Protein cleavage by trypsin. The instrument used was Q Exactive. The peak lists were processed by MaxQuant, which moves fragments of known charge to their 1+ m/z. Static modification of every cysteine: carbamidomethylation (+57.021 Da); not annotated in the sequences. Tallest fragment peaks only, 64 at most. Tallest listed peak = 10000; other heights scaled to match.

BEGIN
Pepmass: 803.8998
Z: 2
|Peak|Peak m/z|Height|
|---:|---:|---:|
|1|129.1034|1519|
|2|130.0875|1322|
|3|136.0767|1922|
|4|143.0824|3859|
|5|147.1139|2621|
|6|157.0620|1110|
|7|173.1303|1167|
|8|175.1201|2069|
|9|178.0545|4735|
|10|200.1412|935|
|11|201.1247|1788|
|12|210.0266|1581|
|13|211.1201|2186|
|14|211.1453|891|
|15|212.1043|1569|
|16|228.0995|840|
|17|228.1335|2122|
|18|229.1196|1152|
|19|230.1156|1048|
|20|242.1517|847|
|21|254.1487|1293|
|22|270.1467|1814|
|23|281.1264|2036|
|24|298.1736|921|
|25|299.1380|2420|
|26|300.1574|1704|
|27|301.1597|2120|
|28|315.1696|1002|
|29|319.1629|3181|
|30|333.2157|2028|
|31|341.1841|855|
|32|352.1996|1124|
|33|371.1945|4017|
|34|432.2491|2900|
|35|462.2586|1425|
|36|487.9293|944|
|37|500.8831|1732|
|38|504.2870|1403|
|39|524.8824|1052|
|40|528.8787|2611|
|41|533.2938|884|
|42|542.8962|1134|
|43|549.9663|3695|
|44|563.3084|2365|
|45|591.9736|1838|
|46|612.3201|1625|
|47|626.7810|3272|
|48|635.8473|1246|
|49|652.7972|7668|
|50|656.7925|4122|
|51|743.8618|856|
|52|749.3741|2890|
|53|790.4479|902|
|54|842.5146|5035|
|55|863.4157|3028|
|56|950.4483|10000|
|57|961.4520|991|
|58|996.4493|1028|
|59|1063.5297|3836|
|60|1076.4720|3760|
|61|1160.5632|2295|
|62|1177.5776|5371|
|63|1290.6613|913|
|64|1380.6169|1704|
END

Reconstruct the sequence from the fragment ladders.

The neutral mass of the precursor (m/z 803.8998, 2+) is 1605.785 Da.

y ions read from the C-terminal end; the starting point is water plus a proton (19.018):
y1 147.1139: +128.0961 = K
y3 333.2157: +186.1018 = a gap that could be S + V
y4 462.2586: +129.0429 = E
y5 563.3084: +101.0498 = T
y(n) 749.3741: +186.0657 = a gap that could be W, or A + D, or E + G
y(n) 863.4157: +114.0416 = N
y(n) 950.4483: +87.0326 = S
y(n) 1063.5297: +113.0814 = L/I
y(n) 1177.5776: +114.0479 = N
y(n) 1290.6613: +113.0837 = L/I
Intact peptide (MH+) less the final y ion: 316.13 = a gap that could be C(+57.02) + R

b series (read from the N-terminus; start 1.007, a proton):
b2 143.0824: +142.0751 = perhaps A + A
b3 230.1156: +87.0332 = S

Given the precursor mass, the b ion at 230.1156 and the y ion at 1290.6613 break bonds that are 87.02 apart: S

Together the steps give [142.0751 Da]SSLNLSN[186.0657 Da]TE[186.1018 Da]K, with each open stretch written as its mass. I and L are not distinguished.

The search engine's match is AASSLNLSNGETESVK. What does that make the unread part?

AA weighs 142.074, for the gap of 142.0751.
GE weighs 186.064, for the gap of 186.0657.
SV weighs 186.100, for the gap of 186.1018.
Its calculated mass is 1605.785 Da, and the precursor gives 1605.785.

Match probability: 0.99
Peak assignments:
129.1034: y1-H2O
130.0875: y1-NH3
143.0824: b2
147.1139: y1
212.1043: b3-H2O
230.1156: b3
299.1380: b4-H2O
315.1696: internal SLN
333.2157: y3
462.2586: y4
563.3084: y5
749.3741: y7
863.4157: y8
950.4483: y9
1063.5297: y10
1177.5776: y11
1290.6613: y12